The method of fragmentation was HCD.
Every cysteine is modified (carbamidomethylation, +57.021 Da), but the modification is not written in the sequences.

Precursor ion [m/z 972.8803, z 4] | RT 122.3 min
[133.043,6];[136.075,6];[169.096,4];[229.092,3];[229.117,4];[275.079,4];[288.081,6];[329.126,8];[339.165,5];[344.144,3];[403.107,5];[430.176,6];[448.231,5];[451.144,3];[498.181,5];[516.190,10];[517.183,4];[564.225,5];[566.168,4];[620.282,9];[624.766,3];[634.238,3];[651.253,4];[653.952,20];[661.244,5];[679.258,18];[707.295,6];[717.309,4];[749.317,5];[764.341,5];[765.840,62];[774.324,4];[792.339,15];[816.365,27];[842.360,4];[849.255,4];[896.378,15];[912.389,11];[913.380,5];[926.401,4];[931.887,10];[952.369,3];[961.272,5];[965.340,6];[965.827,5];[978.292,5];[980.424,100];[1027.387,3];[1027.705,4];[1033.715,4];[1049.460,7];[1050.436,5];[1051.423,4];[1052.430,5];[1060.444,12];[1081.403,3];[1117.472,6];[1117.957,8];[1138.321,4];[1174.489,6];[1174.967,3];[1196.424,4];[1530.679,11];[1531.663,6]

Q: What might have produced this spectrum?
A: LDDGDYLCEDGCQNNCPACTPGQAQHYEGDRLC - 0.99

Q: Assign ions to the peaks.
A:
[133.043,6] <imm. C(cam)>;[136.075,6] <imm. Y>;[169.096,4] <int PA>;[229.092,3] <int NN>;[229.117,4] <b_2>;[275.079,4] <int NC>;[288.081,6] <int DDG>;[329.126,8] <int CPA>;[339.165,5] <unknown>;[344.144,3] <b_3>;[403.107,5] <int DDGD>;[430.176,6] <int PACT>;[448.231,5] <y_3>;[451.144,3] <int DGDY>;[498.181,5] <b_5-H2O>;[516.190,10] <b_5>;[517.183,4] <int CQNN>;[564.225,5] <unknown>;[566.168,4] <unknown>;[620.282,9] <y_5>;[624.766,3] <y_10^2+>;[634.238,3] <unknown>;[651.253,4] <unknown>;[653.952,20] <y_17^3+>;[661.244,5] <b_6-H2O>;[679.258,18] <b_6>;[707.295,6] <y_18^3+>;[717.309,4] <y_12^2+>;[749.317,5] <y_6>;[764.341,5] <a_7>;[765.840,62] <y_13^2+>;[774.324,4] <b_7-H2O>;[792.339,15] <b_7>;[816.365,27] <y_14^2+>;[842.360,4] <unknown>;[849.255,4] <unknown>;[896.378,15] <y_15^2+>;[912.389,11] <y_7>;[913.380,5] <unknown>;[926.401,4] <unknown>;[931.887,10] <y_16^2+>;[952.369,3] <b_8>;[961.272,5] <unknown>;[965.340,6] <unknown>;[965.827,5] <unknown>;[978.292,5] <unknown>;[980.424,100] <y_17^2+>;[1027.387,3] <unknown>;[1027.705,4] <unknown>;[1033.715,4] <unknown>;[1049.460,7] <y_8>;[1050.436,5] <unknown>;[1051.423,4] <y_18-H2O^2+>;[1052.430,5] <unknown>;[1060.444,12] <y_18^2+>;[1081.403,3] <b_9>;[1117.472,6] <y_19^2+>;[1117.957,8] <unknown>;[1138.321,4] <unknown>;[1174.489,6] <y_20^2+>;[1174.967,3] <unknown>;[1196.424,4] <b_10>;[1530.679,11] <y_13>;[1531.663,6] <unknown>

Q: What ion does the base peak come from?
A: The peak at m/z 980.424 is y_17^2+: the last 17 residues (PACTPGQAQHYEGDRLC), charge 2+.

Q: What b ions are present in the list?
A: b2, b3, b5, b6, b7, b8, b9 and b10.

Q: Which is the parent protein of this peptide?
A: IgGFc-binding protein (FCGBP, Q9Y6R7), residues 642 to 674.